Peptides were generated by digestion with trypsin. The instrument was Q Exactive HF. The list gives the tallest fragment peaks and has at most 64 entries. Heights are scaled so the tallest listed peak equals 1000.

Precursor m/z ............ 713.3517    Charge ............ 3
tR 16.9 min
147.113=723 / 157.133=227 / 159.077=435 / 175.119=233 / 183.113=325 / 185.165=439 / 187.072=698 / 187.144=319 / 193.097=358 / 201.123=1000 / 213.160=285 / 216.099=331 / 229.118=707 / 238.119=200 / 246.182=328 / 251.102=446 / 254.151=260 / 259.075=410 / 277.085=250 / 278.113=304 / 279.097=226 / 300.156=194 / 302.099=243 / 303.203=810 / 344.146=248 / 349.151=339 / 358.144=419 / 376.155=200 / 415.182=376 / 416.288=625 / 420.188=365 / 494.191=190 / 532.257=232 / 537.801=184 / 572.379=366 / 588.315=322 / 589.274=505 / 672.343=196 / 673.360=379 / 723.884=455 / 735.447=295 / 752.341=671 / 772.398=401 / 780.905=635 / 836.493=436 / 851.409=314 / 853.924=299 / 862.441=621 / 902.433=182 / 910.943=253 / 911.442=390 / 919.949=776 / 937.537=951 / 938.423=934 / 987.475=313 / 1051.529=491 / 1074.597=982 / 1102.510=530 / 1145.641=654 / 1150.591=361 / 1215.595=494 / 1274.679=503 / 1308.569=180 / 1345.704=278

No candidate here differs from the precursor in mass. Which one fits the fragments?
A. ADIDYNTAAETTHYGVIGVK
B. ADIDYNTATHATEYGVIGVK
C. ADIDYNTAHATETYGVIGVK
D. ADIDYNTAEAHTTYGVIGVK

Answer: D

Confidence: 0.99
Labelled peaks: 147.113 -> y1 | 159.077 -> a2 | 185.165 -> internal-VI-28 | 187.072 -> b2 | 201.123 -> internal-DI-28 | 213.160 -> internal-VI | 216.099 -> internal-NT | 229.118 -> internal-DI | 246.182 -> y2 | 251.102 -> internal-DY-28 | 278.113 -> internal-YN | 279.097 -> internal-DY | 300.156 -> b3 | 303.203 -> y3 | 344.146 -> internal-DID | 415.182 -> b4 | 416.288 -> y4 | 494.191 -> internal-DYNT | 537.801 -> y10(2+) | 572.379 -> y6 | 673.360 -> y13(2+) | 723.884 -> y14(2+) | 735.447 -> y7 | 772.398 -> y15-17(2+) | 780.905 -> y15(2+) | 836.493 -> y8 | 853.924 -> y16-17(2+) | 862.441 -> y16(2+) | 910.943 -> y17-18(2+) | 911.442 -> y17-17(2+) | 919.949 -> y17(2+) | 937.537 -> y9 | 938.423 -> b18-17(2+) | 987.475 -> b19-18(2+) | 1074.597 -> y10 | 1145.641 -> y11 | 1274.679 -> y12 | 1345.704 -> y13